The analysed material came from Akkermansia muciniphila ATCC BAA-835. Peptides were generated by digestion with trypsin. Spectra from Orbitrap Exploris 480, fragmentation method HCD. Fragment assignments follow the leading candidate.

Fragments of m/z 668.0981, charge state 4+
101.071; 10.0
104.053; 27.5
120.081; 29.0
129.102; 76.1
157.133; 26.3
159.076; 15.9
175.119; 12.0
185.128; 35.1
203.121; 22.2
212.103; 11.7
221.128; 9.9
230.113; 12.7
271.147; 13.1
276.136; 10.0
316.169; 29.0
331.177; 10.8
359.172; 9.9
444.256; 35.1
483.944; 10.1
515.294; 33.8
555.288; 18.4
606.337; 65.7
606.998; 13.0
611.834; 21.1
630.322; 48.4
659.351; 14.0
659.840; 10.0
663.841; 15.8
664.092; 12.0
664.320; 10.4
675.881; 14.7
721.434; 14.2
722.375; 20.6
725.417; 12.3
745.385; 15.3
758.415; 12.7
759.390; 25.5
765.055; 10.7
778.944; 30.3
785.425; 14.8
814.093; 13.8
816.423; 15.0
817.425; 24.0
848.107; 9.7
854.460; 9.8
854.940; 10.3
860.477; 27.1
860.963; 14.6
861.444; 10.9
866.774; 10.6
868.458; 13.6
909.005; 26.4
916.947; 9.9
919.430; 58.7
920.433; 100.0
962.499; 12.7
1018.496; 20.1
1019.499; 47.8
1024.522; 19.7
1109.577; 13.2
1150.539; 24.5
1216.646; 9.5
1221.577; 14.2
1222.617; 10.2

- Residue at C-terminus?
  Arginine (R).

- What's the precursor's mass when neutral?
  Taking the proton mass 1.00728 off the m/z and then multiplying by 4 gives 2668.363 Da.

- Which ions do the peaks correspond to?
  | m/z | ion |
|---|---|
| 175.119 | y1 +R |
| 444.256 | y4 +PTA |
| 515.294 | y5 +A |
| 630.322 | y6 +D |
| 758.415 | y7 +K |
| 962.499 | y9 +GF |
| 1109.577 | y10 +F |
| 555.288 | y10²⁺ |
| 611.834 | y11²⁺ +I |
| 675.881 | y12²⁺ +K |
| 725.417 | y13²⁺ +V |
| 483.944 | y13³⁺ |
| 868.458 | y16²⁺ +NGD |
| 722.375 | y19³⁺ +WDK |
| 765.055 | y20³⁺ +Q |
| 814.093 | y21³⁺ +F |
| 866.774 | y23³⁺ +GT |
| 230.113 | b3 +AGT |
| 212.103 | b3-H2O |
| 359.172 | b4-H2O |
| 101.071 | a2 |
| 663.841 | p-NH3⁴⁺ |
| 120.081 | immonium F |
| 664.092 | p-NH3⁴⁺ 13C |

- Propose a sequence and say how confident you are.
  AGTFQWDKNGDVKIFGFKDAPTAR, 90%